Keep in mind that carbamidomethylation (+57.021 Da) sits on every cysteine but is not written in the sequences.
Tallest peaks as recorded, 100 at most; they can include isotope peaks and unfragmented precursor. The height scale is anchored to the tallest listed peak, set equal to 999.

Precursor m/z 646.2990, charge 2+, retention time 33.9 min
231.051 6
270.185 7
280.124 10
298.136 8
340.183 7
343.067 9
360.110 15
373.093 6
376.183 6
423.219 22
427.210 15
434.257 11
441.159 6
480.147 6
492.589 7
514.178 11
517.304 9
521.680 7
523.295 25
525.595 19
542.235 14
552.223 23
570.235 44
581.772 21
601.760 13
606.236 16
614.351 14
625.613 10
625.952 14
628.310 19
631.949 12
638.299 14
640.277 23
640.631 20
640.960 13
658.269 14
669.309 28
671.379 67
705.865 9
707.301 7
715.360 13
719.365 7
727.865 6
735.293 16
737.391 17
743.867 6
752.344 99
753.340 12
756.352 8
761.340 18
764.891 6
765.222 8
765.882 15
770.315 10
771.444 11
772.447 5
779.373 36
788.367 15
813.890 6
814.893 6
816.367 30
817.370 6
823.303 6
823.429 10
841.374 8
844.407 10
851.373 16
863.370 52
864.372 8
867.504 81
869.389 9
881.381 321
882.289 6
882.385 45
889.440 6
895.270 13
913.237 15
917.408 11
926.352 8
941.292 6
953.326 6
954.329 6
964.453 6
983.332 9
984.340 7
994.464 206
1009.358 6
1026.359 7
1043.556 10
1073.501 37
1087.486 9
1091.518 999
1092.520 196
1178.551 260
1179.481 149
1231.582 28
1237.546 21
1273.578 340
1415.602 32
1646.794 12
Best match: (ac)-ASPIEDDVFEK
How sure: almost certain
Mods: acetylation on the N-terminus
Molecular formula: C57H86N12O22
Matched intensity: 60%
Species: Periconia digitata
Neutral mass: 1290.583 Da
Order not fixed by the main ion series: F9-K11
Explained peaks:
m/z 280.12: b3-H2O
m/z 298.14: b3
m/z 340.18: internal PIE
m/z 376.18: internal VFE
m/z 423.22: y3
m/z 570.24: internal PIEDD
m/z 752.34: y6
m/z 770.32: b7
m/z 851.37: b8-H2O
m/z 863.37: y7-H2O
m/z 864.37: y7-H2O M+1
m/z 869.39: b8
m/z 881.38: y7
m/z 882.39: y7 M+1
m/z 994.46: y8
m/z 1073.50: y9-H2O
m/z 1091.52: y9
m/z 1092.52: y9 M+1
m/z 1178.55: y10

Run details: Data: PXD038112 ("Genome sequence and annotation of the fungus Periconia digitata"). Biological source: Periconia digitata. Sample details: strain: Y3 (CNCM I-4278); material: mycelium. The digest was prepared with trypsin. Mass spectrometer: timsTOF Pro.